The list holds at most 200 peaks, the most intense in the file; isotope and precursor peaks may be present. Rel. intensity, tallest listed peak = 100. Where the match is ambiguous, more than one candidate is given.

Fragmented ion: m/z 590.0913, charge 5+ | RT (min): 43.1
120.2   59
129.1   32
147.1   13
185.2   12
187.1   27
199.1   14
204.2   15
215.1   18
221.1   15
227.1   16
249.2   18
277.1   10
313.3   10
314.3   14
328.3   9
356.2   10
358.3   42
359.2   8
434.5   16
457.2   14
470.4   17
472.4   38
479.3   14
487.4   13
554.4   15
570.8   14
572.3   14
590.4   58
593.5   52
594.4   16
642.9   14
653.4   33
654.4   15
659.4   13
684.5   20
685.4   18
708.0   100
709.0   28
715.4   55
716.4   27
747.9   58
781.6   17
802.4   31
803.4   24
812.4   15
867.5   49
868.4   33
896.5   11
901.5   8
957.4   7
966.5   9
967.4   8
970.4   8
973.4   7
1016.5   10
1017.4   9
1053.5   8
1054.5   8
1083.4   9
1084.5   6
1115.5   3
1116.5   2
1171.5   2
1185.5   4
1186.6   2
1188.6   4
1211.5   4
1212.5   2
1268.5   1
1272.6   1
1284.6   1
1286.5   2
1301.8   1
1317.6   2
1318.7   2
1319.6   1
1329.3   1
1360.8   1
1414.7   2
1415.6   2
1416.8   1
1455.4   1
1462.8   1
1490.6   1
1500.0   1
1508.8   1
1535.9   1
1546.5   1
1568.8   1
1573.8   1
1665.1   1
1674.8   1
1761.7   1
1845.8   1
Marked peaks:
y1+ +K	147.1
y2+ +G	204.2
y8+	896.5
y10+ +EY	1188.6
y11++ +E	659.4
y12+ +P	1414.7
y12++	708.0
y13++ +F	781.6
b9+	957.4
b9++	479.3
b11+ +ID	1185.5
b11++	593.5
b12+ +V	1284.6
b12++	642.9
y1-H2O+	129.1
y2-NH3+	187.1
y3-H2O+	314.3
y10-NH3+	1171.5
b10-NH3+	1053.5
b13-H2O++ or b18+++	684.5
immonium F	120.2
b11+ iso1	1186.6
y12+ iso1	1415.6
Peptide call: GHKAGEEFTIDVTFPEEYHAENLKGK
Assignment confidence: probable
Modifications: none
Calculated mass: 2945.4196 Da
Mass error: +0.2 ppm
Explained intensity: 33%
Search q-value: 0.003
Residues whose order the peaks leave open: G1-T9, I10-D11, E17-Y18, H19-K24

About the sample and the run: Proteins were digested with trypsin. Spectra from Orbitrap Fusion, fragmentation method HCD. Fragment m/z values are accurate only to about 0.5.